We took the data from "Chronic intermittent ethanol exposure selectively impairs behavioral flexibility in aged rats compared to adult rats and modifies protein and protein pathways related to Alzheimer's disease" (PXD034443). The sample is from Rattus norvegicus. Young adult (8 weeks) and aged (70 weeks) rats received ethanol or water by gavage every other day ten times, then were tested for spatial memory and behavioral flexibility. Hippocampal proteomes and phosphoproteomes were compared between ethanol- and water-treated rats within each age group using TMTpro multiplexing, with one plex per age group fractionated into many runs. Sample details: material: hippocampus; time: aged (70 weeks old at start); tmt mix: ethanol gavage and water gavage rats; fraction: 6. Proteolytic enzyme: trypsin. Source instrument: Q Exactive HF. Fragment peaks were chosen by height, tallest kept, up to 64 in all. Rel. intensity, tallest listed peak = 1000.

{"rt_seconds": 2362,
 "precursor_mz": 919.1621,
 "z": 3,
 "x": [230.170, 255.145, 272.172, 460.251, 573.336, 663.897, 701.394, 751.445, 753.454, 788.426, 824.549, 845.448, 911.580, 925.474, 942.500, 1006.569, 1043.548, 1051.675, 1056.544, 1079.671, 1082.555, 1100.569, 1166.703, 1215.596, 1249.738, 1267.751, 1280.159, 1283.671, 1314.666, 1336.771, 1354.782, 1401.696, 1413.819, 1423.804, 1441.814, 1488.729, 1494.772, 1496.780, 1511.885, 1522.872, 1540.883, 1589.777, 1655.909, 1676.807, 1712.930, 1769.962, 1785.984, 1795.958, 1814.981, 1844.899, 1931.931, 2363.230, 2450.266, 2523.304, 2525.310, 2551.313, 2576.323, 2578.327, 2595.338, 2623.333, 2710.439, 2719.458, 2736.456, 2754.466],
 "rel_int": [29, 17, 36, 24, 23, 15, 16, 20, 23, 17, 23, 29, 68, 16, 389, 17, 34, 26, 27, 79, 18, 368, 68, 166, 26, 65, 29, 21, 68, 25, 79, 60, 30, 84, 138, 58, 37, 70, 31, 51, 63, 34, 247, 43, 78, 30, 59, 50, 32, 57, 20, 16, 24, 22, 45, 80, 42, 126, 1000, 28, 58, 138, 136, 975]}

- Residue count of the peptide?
  The peptide has 22 residues.

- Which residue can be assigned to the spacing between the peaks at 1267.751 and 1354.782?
  Gap 87.031: serine (S), residue mass 87.032.

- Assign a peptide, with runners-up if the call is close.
  (tmtpro)-SK(tmtpro)SPASTSSVN(deam)GTPGSQLSTPR
Match confidence: secure, 99%
Lower-ranked matches: nothing close

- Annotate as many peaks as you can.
  255.15 = y2-NH3; 272.17 = y2; 460.25 = y4; 573.34 = y5; 701.39 = y6; 788.43 = y7; 824.55 = b2; 845.45 = y8; 911.58 = b3; 925.47 = y9-NH3; 942.50 = y9; 1043.55 = y10; 1051.68 = a5; 1079.67 = b5; 1082.56 = y11-H2O; 1100.57 = y11; 1166.70 = b6; 1215.60 = y12; 1249.74 = b7-H2O; 1267.75 = b7; 1314.67 = y13; 1336.77 = b8-H2O; 1354.78 = b8; 1401.70 = y14; 1413.82 = a9; 1423.80 = b9-H2O; 1441.81 = b9; 1488.73 = y15; 1522.87 = b10-H2O; 1540.88 = b10; 1589.78 = y16; 1655.91 = b11; 1676.81 = y17; 1712.93 = b12; 1795.96 = b13-H2O; 1844.90 = y19; 1931.93 = y20

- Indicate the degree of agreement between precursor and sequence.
  The calculated m/z comes out at 919.1621, for an error of 0.0 ppm.